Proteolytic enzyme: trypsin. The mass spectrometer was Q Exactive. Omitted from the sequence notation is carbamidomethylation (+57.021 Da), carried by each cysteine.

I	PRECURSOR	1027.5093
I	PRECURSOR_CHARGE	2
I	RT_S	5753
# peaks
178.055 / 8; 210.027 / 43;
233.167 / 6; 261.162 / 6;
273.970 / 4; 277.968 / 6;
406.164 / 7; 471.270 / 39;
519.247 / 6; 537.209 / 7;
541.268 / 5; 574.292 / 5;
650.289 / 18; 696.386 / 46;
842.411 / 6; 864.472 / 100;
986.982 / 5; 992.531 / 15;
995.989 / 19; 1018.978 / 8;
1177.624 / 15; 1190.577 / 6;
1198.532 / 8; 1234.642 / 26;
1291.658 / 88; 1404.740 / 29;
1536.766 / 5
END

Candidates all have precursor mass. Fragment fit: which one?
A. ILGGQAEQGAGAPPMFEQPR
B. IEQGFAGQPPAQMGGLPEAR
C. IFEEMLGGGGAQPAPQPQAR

C = IFEEMLGGGGAQPAPQPQAR. Matched b and y ions by option: 0 for A, 1 for B and 11 for C.

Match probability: 0.99
Peak assignments:
233.167: a2
261.162: b2
406.164: internal FEE
471.270: y4
519.247: b4
650.289: b5
696.386: y6
864.472: y8
992.531: y9
1177.624: y12
1234.642: y13
1291.658: y14
1404.740: y15